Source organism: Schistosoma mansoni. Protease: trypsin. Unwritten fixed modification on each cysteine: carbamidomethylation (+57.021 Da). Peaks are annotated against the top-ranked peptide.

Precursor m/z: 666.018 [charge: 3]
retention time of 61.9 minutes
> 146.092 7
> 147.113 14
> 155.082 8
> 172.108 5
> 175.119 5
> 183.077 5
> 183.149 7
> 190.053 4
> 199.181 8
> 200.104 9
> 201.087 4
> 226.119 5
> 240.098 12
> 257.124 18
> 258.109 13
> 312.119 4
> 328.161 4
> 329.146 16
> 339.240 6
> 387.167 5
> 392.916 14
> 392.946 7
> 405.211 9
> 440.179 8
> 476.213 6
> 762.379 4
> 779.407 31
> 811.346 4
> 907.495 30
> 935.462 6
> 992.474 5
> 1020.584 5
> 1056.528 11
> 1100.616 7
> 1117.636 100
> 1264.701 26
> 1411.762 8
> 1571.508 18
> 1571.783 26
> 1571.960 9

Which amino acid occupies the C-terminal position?
Lysine, symbol K.

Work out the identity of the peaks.
147.113 -> y1; 172.108 -> internal-AQ-CO; 183.077 -> internal-AE-H2O; 200.104 -> internal-AQ; 201.087 -> internal-AE; 240.098 -> b3-NH3; 257.124 -> b3; 258.109 -> internal-EQ; 328.161 -> b4; 329.146 -> internal-QAE; 339.240 -> internal-PLK; 405.211 -> y4; 440.179 -> b5-NH3; 476.213 -> internal-AEQF; 762.379 -> y7-NH3; 779.407 -> y7; 907.495 -> y8; 1020.584 -> y9; 1100.616 -> y10-NH3; 1117.636 -> y10; 1264.701 -> y11; 1411.762 -> y12

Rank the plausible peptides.
1. GAQAEQFFPLKLNFGSNK, confident, 99%